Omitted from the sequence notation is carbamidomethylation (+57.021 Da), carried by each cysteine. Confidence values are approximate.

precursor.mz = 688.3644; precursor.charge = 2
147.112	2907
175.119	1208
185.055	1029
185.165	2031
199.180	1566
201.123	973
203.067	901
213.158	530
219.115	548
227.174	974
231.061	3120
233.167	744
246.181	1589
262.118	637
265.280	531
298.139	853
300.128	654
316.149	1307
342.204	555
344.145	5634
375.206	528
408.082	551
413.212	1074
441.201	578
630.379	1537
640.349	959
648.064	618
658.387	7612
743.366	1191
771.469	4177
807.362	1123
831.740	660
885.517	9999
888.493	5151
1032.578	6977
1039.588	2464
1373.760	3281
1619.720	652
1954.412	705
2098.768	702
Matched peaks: 147.112 -> y1 +K, 246.181 -> y2 +V, 658.387 -> y6, 771.469 -> y7 +I, 885.517 -> y8 +N, 1032.578 -> y9 +F, 231.061 -> b2 +DD, 344.145 -> b3 +L, 203.067 -> a2, 316.149 -> a3, 185.165 -> int IV-CO, 213.158 -> int IV, 262.118 -> int FN, 300.128 -> int NAN, 413.212 -> int NINA
Likeliest peptide: DDLFNINANIVK
Reliability: firm
Theoretical neutral mass: 1374.7143 Da
Explained intensity: 62%
Bond coverage: 7 of 11
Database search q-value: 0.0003
Order not shown by the fragments: N7-I10

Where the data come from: Derived from Arabidopsis thaliana. Experimental condition: material: seedlings; time: 14 days; extract: anti-GFP co-immunoprecipitate. Digest: trypsin. Acquired on Q Exactive. Charge deconvolution was applied to those fragments whose charge was readable.